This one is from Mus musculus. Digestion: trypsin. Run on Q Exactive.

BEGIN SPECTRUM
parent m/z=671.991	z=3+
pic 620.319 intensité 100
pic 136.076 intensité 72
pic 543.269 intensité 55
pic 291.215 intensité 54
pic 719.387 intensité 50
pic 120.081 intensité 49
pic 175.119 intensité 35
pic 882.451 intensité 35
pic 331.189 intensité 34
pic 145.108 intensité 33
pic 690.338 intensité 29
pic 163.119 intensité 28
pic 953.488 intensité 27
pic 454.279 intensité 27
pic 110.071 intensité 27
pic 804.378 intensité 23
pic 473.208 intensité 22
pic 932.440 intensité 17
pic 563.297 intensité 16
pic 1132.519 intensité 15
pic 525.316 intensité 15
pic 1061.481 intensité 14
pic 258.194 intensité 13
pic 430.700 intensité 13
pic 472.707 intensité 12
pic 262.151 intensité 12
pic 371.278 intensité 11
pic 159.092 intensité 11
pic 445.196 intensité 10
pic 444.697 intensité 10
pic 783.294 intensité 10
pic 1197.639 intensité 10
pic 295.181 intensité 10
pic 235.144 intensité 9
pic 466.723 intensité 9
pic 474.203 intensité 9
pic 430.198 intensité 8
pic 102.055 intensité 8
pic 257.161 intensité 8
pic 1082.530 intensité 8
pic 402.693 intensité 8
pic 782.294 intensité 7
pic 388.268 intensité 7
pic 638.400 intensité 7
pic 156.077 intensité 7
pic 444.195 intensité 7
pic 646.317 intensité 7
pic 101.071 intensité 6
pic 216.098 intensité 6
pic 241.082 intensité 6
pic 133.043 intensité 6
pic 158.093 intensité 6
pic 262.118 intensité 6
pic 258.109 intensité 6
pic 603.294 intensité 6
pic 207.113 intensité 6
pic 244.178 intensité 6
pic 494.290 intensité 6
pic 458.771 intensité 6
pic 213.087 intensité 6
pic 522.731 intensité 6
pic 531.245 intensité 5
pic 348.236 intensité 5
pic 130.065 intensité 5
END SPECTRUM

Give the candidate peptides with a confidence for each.
#1 (+144.10)-WPDFNQEAYVGGTMVR [confident]

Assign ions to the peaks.
101.071 = Imm-Q; 102.055 = Imm-E; 120.081 = Imm-F; 136.076 = Imm-Y; 145.108 = intact tag; 158.093 = y1-NH3+; 159.092 = Imm-W; 175.119 = y1+; 213.087 = int. PD; 216.098 = int. GGT; 257.161 = y2-NH3+; 258.109 = int. QE; 262.118 = int. FN; 331.189 = b1+; 543.269 = b3+; 563.297 = y5+; 603.294 = y6-NH3+; 620.319 = y6+; 690.338 = b4+; 719.387 = y7+; 804.378 = b5+; 882.451 = y8+; 932.440 = b6+; 953.488 = y9+; 1061.481 = b7+; 1082.530 = y10+; 1132.519 = b8+

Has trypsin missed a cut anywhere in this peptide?
No.